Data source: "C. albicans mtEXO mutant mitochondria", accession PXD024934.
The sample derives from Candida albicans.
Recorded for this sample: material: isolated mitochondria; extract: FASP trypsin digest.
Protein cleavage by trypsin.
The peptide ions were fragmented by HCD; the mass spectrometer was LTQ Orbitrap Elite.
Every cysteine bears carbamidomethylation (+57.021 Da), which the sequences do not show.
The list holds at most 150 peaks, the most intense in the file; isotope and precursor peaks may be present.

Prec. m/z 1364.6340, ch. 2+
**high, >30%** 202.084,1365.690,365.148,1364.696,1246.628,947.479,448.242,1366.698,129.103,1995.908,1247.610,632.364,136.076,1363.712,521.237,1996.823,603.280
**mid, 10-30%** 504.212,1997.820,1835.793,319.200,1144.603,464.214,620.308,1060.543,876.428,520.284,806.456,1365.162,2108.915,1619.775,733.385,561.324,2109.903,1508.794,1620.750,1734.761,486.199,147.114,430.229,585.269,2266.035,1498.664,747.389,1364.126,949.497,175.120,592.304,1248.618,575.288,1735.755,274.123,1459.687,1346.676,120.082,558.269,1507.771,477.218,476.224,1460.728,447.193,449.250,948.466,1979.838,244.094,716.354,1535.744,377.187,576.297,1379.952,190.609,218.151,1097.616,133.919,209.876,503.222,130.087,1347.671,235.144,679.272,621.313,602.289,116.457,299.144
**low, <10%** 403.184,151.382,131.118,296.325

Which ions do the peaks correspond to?
y1-H2O	129.103
y1-NH3	130.087
immonium Y	136.076
y1	147.114
b2	202.084
y2	218.151
internal-IC	274.123
y3	319.200
b3	365.148
y4-H2O	430.229
b4-NH3	447.193
y4	448.242
y4 M+1	449.250
b4	464.214
b5-H2O	503.222
b5-NH3	504.212
b5	521.237
y5	561.324
b6-H2O	602.289
b6-NH3	603.280
b6	620.308
b6 M+1	621.313
y6	632.364
b7-NH3	716.354
b7	733.385
y7	747.389
y8	876.428
y9	947.479
y10	1060.543
y12	1246.628
y15	1619.775
y16	1734.761
y16 M+1	1735.755
b17-NH3	1835.793
y18	1995.908
y19	2108.915
y19 M+1	2109.903

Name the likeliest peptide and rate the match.
SNYVGVICTDCNVGEIAEDAIETAK
ID confidence: very strong, 99%